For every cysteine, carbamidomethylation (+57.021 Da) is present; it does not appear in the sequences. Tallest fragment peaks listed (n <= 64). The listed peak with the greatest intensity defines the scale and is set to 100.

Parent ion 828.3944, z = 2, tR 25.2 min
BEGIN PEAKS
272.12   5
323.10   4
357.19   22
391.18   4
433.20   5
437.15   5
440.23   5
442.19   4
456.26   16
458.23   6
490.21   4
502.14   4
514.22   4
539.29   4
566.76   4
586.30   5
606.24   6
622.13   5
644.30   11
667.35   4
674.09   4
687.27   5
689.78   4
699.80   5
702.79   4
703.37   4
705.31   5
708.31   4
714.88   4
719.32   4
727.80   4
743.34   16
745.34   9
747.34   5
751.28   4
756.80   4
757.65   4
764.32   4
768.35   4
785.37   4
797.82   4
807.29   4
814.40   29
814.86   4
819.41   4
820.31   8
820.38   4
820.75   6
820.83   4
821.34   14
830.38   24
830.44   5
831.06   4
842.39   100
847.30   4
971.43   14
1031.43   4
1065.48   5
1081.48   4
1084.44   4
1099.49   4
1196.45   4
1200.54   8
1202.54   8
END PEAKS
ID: VAWVTQEPPASGEER
Posterior probability: 99%
Modifications: none; Molecular formula: C72H110N20O25; Calculated monoisotopic mass: 1654.7951 Da; Matched intensity: 49%; Neutral mass: 1654.774 Da; Peptide ends: one end was not made by the enzyme; Order taken from the database: V1-A2, P9-G12, E13-R15
Assignments:
357.19: b3
433.20: y3
442.19: internal PASGE
456.26: b4
458.23: internal AWVT
539.29: b5-H2O
667.35: b6-H2O
743.34: y13 2+
745.34: y7
814.40: b7
842.39: y8
971.43: y9
1081.48: y10-H2O
1099.49: y10
1200.54: y11

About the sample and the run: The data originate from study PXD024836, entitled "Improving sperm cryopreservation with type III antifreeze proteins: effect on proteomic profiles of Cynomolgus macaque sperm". Sample conditions: organism: Macaca fascicularis; material: sperm. The peptides result from digestion with trypsin. MS instrument: timsTOF Pro.